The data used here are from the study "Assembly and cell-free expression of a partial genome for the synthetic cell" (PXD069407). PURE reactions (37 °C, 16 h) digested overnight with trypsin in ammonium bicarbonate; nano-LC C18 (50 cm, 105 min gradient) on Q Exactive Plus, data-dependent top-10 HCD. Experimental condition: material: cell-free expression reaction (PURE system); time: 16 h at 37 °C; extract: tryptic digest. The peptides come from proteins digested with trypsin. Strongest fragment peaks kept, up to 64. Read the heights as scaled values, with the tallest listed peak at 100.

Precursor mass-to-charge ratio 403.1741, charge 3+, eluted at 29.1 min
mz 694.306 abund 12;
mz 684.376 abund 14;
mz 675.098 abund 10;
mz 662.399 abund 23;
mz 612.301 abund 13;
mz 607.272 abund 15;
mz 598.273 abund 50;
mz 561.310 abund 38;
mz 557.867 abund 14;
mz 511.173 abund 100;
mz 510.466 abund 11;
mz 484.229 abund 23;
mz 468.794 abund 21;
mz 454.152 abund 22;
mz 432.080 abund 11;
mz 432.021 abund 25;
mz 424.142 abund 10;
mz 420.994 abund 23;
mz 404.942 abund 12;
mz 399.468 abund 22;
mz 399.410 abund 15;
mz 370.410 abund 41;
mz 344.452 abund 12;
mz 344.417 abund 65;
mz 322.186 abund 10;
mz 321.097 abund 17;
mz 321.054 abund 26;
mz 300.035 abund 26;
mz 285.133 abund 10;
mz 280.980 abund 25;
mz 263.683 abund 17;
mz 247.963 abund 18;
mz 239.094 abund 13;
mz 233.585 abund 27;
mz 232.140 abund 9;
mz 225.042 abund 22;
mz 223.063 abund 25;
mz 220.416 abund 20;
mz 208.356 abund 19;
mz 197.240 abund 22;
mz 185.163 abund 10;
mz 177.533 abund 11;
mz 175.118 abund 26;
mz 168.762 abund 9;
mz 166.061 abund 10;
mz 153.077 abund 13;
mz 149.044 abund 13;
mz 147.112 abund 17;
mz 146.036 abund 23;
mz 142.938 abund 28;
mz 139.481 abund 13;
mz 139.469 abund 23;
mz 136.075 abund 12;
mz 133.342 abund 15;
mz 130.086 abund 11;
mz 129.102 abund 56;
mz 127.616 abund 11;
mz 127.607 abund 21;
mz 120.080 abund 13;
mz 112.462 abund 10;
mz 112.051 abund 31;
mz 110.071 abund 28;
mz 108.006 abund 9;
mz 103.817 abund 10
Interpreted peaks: y1 +R at 175.118 | y2 +G at 232.140 | y3 +C(cys) at 454.152 | y4 +G at 511.173 | b2 +FH at 285.133 | b5 +AGA at 484.229 | b6 +N at 598.273 | imm H at 110.071 | imm F at 120.080
Assignment: FHAGANVGC(cys)GR, probability 0.90
Formula: C48H74N18O15S2
Precursor error: -1.5 ppm
Bond coverage: 7 of 10
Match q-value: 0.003
Order not shown by the fragments: F1-H2, A3-A5